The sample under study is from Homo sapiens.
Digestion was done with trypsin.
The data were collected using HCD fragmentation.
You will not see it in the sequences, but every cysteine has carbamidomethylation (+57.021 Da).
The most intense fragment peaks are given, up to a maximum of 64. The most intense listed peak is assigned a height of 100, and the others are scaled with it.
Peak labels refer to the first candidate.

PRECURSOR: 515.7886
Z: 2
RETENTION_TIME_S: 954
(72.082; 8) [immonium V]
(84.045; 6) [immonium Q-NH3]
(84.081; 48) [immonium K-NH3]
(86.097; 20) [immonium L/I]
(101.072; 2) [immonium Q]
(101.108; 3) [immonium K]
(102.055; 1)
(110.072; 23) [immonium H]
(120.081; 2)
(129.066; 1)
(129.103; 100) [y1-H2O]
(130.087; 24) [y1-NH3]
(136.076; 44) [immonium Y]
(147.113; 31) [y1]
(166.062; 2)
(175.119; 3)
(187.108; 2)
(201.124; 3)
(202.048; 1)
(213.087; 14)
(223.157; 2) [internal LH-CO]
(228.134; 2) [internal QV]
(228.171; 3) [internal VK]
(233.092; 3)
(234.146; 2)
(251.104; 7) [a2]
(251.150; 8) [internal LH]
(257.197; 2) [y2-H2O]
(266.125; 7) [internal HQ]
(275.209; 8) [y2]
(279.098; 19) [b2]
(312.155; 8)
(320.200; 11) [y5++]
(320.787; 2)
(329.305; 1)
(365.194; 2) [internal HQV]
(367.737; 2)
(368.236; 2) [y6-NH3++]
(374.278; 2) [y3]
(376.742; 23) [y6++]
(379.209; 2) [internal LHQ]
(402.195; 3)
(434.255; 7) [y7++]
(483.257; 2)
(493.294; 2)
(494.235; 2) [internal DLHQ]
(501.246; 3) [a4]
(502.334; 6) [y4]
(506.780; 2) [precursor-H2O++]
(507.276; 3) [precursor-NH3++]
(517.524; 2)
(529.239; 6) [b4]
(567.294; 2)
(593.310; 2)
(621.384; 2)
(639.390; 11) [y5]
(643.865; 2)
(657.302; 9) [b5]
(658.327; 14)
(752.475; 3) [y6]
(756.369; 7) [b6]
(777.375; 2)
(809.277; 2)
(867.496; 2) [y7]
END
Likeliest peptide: YDLHQVKK (confidence 0.99)
Modifications: none
Error: +1.9 ppm
Organism: Homo sapiens
Order not shown by the fragments: none